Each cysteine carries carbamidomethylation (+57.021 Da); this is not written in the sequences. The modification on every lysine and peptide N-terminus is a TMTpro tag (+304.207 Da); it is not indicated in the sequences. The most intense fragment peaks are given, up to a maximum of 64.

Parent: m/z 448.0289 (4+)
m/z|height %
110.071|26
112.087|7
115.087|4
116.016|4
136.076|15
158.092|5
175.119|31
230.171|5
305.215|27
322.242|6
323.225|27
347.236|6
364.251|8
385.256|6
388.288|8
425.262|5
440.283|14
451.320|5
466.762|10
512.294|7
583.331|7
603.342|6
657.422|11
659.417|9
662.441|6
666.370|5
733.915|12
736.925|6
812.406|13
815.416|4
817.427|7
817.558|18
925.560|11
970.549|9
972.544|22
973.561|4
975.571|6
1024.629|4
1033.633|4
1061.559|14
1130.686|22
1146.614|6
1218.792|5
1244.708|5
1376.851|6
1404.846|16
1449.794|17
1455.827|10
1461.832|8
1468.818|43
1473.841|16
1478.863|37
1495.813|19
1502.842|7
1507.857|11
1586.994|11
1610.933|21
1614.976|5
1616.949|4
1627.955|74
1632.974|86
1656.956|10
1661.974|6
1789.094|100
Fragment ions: y1+ +R = 175.12; y3+ +PL = 385.26; y4+ +K = 817.56; y6+ +TD = 1033.63; y7+ +P = 1130.69; b3+ +PTR = 659.42; b6+ +PTD = 972.54; b7+ +K = 1404.85; b9+ +PL = 1614.98; y1-NH3+ = 158.09; a7+ = 1376.85; a9+ = 1586.99; precursor+ = 1789.09; immonium R-NH3 = 112.09; whole tag = 305.22
Ranked matches:
1. PTRPTDKPLR - 0.80
Neutral mass: 1788.086 Da

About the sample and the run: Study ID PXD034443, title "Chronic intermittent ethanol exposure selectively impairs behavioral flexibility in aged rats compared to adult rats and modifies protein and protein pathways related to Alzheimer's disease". Source species: Rattus norvegicus. Experimental condition: material: hippocampus; time: young adult (8 weeks old at start); tmt mix: ethanol gavage and water gavage rats; fraction: 11. Digestion of the proteins employed trypsin. MS used: Q Exactive HF.